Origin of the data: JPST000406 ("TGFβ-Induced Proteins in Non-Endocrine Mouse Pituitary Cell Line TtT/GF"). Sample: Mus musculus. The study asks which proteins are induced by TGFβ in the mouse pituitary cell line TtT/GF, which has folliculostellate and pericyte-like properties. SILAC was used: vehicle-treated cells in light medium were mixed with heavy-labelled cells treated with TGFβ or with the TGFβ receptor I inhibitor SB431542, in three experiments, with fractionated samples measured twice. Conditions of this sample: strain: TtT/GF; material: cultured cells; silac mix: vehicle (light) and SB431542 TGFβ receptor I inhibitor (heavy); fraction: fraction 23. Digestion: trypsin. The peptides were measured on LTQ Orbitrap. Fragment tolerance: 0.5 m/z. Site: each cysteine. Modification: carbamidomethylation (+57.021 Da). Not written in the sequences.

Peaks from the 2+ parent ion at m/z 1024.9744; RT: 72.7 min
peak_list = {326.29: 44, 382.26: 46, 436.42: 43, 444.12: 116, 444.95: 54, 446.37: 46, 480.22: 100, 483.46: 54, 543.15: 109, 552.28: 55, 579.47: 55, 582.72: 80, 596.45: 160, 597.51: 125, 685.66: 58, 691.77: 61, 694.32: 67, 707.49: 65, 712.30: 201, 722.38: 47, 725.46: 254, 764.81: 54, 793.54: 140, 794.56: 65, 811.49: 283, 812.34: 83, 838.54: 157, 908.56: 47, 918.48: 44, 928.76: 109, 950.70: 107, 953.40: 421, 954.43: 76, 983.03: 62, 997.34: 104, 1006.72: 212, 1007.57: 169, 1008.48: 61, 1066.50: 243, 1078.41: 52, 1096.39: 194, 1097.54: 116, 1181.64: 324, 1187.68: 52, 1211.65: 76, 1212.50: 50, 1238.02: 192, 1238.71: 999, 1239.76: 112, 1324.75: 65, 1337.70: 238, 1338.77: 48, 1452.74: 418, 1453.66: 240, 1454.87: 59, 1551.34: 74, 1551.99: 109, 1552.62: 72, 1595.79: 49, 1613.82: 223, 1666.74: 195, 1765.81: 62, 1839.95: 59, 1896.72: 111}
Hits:
- GPEVDVDVGDIDIECPEGK[+6.0201] (very high)
Modified residues: a heavy SILAC label on K19 | Elemental formula: C79[13C]6H135N21O35S | Calculated mass: 2047.9351 Da | Backbone bonds with an ion: 15 of 18 | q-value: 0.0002 | Neutral mass: 2047.934 Da
Annotated peaks: 436.42 = y4, 596.45 = y5, 725.46 = y6, 838.54 = y7, 953.40 = y8, 1066.50 = y9, 1181.64 = y10, 1238.71 = y11, 1337.70 = y12, 1452.74 = y13, 1551.99 = y14, 1666.74 = y15, 1765.81 = y16, 712.30 = b7, 811.49 = b8, 1096.39 = b11, 1211.65 = b12, 1324.75 = b13, 1613.82 = b15, 1839.95 = b17, 1896.72 = b18, 707.49 = y6-H2O, 480.22 = b5-H2O, 694.32 = b7-H2O, 793.54 = b8-H2O, 1078.41 = b11-H2O, 1595.79 = b15-H2O, 794.56 = b8-H2O isotope, 812.34 = b8 isotope, 954.43 = y8 isotope, 1097.54 = b11 isotope, 1212.50 = b12 isotope, 1239.76 = y11 isotope, 1338.77 = y12 isotope